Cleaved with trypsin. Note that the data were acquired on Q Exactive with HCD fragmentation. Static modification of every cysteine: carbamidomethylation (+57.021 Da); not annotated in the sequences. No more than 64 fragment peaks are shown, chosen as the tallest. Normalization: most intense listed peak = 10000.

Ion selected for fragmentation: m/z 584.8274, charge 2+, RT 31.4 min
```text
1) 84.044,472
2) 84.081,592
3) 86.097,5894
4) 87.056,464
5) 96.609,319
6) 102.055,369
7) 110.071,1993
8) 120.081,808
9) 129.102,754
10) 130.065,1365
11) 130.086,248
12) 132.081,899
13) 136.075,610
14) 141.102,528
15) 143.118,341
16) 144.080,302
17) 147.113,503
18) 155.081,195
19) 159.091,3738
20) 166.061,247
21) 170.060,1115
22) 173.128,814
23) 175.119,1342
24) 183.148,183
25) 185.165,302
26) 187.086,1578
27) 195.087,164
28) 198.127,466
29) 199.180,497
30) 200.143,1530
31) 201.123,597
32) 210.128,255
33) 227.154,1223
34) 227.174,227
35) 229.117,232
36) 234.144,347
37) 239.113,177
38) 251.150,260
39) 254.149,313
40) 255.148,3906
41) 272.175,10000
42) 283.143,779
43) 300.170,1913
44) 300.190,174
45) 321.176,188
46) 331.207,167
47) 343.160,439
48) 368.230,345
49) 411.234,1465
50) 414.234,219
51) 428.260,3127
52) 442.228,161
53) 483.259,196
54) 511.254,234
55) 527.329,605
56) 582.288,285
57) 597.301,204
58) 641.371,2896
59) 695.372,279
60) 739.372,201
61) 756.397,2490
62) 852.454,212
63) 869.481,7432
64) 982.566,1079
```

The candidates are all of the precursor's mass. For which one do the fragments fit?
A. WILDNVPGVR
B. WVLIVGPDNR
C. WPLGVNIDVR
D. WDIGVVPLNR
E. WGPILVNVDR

A

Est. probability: 99%
Peaks accounted for:
ion	m/z
a2	272.175
y8	869.481
Imm-L/I	86.097
Imm-W	159.091
y4	428.260
y6	641.371
y7	756.397
b2	300.170
y4-NH3	411.234
y1	175.119
y9	982.566
y5	527.329
internal-LD-CO	201.123
internal-IL-CO	199.180
Imm-N	87.056
internal-LDN	343.160
internal-VPG	254.149
internal-LD	229.117
internal-IL	227.174
y8-NH3	852.454
y7-NH3	739.372
internal-PG	155.081
y3	331.207
internal-LDNV	442.228